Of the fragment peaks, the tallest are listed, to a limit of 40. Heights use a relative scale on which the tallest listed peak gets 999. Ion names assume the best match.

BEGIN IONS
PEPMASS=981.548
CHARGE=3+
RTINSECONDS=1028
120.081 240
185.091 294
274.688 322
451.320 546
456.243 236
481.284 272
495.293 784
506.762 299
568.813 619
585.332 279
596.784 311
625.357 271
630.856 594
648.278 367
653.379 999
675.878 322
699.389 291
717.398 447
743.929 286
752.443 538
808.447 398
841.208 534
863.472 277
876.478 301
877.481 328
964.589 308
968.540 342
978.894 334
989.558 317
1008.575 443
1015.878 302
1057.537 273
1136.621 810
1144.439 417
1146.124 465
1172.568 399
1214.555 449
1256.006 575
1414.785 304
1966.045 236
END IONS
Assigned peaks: {"451.320": "y(1)+", "653.379": "y(3)+", "752.443": "y(4)+", "1008.575": "y(6)+", "876.478": "b(5)+", "989.558": "b(6)+", "1136.621": "b(7)+", "863.472": "y(5)-NH3+", "968.540": "y(15)-H2O++", "120.081": "imm(F)", "877.481": "b(5)+ M+1"}
Possible sequences:
* (+304.21)-QITDNIFLTTAEVIAQQVSDK(+304.21) [probable]
Modified residues: a TMTpro tag on the N-terminus and a TMTpro tag on K21
Chemical formula: C118[13C]14H218N28[15N]4O42
Calculated monoisotopic mass: 2941.6257 Da
Intensity explained: 32%
Protein match: NADP-dependent malic enzyme (ME1, P48163)
Species: Homo sapiens
Measured neutral mass: 2941.622 Da

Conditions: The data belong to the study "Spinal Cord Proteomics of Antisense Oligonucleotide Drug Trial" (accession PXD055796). The origin of the sample is Homo sapiens. Experimental condition: run type: fraction series; material: spinal cord tissue; extract: high-pH reversed-phase peptide fraction; fraction: 23. Digest: trypsin. The instrument in this experiment was Orbitrap Astral; ions were fragmented by HCD.